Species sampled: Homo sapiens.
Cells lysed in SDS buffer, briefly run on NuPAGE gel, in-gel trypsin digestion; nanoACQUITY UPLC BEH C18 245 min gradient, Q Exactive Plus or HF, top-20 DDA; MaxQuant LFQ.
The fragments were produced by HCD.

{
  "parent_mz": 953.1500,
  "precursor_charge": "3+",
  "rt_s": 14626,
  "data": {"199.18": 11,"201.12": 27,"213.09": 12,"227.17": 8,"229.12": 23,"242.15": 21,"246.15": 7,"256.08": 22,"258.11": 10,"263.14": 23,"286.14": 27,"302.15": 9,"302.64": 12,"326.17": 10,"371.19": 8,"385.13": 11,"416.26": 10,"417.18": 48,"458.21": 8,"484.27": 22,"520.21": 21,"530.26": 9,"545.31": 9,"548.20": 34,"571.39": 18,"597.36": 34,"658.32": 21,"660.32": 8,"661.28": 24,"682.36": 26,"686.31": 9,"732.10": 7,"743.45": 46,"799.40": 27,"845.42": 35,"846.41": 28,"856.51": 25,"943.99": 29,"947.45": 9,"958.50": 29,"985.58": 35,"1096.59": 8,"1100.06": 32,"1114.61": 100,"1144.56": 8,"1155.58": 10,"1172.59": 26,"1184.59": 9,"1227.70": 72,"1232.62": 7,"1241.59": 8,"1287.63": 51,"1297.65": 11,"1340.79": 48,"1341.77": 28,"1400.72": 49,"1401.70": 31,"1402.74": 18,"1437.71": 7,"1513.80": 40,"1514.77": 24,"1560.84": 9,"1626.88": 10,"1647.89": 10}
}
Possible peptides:
1) MGLDLQPDLC(cam)SLLIDDVIYHEAAVR as its M+1 isotope, 90%
PTMs: carbamidomethylation on C10
Formula: C125H202N32O40S2
Calculated mass: 2855.4198 Da
Share of listed intensity explained: 33%
Cleavages seen: 14 of 24
Species: Homo sapiens
Order not shown by the fragments: M1-L3, P7-S11, D16-V17, A22-R25
Identified fragments:
ion	m/z
y4	416.26
y5	545.31
y6	682.36
y7	845.42
y8	958.50
y10	1172.59
y11	1287.63
y12	1400.72
y13	1513.80
y14	1626.88
y19^2	1100.06
b3	302.15
b4	417.18
b5	530.26
b6	658.32
y10-NH3	1155.58
internal-AAV	242.15
internal-GLD	286.14
internal-PDL	326.17
Another precursor seems to contribute: QESGYLIEEIGDVLLAR/2 at m/z 953.00, with y2 246.15, b2 258.11, y5 571.39, y7 743.45, y10 1114.61, y11 1227.70, y15 1647.89